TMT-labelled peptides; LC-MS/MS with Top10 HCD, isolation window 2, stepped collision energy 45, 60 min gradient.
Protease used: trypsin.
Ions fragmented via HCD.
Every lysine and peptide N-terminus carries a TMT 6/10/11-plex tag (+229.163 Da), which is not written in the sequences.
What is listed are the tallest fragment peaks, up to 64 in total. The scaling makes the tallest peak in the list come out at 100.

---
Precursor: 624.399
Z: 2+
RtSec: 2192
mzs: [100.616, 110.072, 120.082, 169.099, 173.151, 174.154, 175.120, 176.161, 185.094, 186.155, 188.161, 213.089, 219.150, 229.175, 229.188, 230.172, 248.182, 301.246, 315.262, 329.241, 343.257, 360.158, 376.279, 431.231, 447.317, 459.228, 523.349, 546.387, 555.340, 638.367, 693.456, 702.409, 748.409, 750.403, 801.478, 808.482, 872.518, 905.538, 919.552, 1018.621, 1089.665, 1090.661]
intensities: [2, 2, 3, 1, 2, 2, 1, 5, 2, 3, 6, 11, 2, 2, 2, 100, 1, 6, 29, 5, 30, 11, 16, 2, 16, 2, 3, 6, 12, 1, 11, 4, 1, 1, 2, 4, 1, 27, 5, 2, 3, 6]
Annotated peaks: imm F at 120.082, int. PD-CO at 185.094, int. PD at 213.089, tag ion at 230.172, a1 at 315.262, b1 at 343.257, int. PDF at 360.158, y1 at 376.279, y2 at 447.317, int. PDFV at 459.228, y3 at 546.387, b3 at 555.340, y4 at 693.456, b4 at 702.409, b5 at 801.478, y5 at 808.482, b6 at 872.518, y6 at 905.538
Peptide call: LPDFVAK
Confidence: near certain
Other possibilities: nothing close
PTMs: only the fixed ones
Molecular formula: C54[13C]8H100N10[15N]2O14
Monoisotopic mass: 1246.7691 Da
Backbone bonds with an ion: 6 of 6
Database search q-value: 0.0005